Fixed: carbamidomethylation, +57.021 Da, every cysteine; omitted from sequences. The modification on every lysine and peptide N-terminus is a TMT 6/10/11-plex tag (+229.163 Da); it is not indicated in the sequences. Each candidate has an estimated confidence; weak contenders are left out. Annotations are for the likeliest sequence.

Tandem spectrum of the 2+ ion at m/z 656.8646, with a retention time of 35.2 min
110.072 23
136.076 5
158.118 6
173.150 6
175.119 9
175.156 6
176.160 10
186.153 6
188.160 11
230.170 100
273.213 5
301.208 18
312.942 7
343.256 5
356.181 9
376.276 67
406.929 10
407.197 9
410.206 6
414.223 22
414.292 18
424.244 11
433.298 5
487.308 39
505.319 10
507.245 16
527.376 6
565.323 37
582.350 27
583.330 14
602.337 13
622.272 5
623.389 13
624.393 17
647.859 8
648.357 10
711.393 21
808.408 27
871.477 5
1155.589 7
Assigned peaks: 230.170 -> cleaved tag, 273.213 -> a1, 301.208 -> b1, 376.276 -> y1, 414.292 -> b2, 487.308 -> y2-H2O, 505.319 -> y2, 527.376 -> b3, 602.337 -> y3-NH3, 647.859 -> precursor-H2O^2+, 648.357 -> precursor-NH3^2+, 808.408 -> b5
Proposed peptide: ALLENEK + a calcium ion in place of two protons (+37.947 Da) (site open)
Certainty: good
Organism: Mus musculus; Precursor neutral mass: 1311.715 Da

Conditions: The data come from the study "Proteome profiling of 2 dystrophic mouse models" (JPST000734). Sample origin: Mus musculus. Sample details: strain: C57BL/6 background; material: tibialis anterior muscle; health: mixed: healthy and Duchenne muscular dystrophy models; time: 16 weeks of age; multiplexed genotypes: wild type, mdx, mdx52 (3 mice each); fraction: IEF fraction 59. Enzyme: trypsin. The instrument was Q Exactive, and the fragmentation method was HCD.